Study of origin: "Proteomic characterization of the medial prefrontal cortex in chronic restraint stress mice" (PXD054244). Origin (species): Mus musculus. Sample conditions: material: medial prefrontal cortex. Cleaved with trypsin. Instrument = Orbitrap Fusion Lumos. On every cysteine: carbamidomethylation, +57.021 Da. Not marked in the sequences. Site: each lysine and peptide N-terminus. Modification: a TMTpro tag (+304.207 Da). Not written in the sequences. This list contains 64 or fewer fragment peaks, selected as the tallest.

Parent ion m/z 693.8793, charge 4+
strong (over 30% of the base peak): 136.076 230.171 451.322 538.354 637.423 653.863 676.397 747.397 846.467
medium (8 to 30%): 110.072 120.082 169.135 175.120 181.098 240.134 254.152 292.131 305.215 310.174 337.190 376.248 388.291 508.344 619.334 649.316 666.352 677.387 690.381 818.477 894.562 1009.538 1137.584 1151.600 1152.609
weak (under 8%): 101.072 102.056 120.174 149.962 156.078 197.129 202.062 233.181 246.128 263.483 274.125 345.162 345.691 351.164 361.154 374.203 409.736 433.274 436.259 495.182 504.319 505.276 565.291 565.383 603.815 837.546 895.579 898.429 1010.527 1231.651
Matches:
1) AQDAGVYQCLASNPVGTVVSK - 0.99
Mods: only the fixed ones
Calculated mass: 2771.4773 Da
Precursor mass error: +3.9 ppm
Explained intensity: 63%
Bonds covered: 13 of 20
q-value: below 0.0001
Protein match: Contactin-2 (Cntn2, Q61330)
Organism: Mus musculus
Annotated peaks: 101.072 [imm(Q)] | 136.076 [imm(Y)] | 169.135 [internal-PV-CO] | 197.129 [internal-PV] | 246.128 [internal-CL-CO] | 254.152 [internal-PVG] | 274.125 [internal-CL] | 292.131 [internal-YQ] | 305.215 [whole tag] | 345.162 [internal-CLA] | 376.248 [b(1)] | 451.322 [y(1)] | 504.319 [b(2)] | 538.354 [y(2)] | 619.334 [b(3)] | 637.423 [y(3)] | 690.381 [b(4)] | 747.397 [b(5)] | 818.477 [a(6)] | 837.546 [y(5)] | 846.467 [b(6)] | 894.562 [y(6)] | 1009.538 [b(7)] | 1137.584 [b(8)]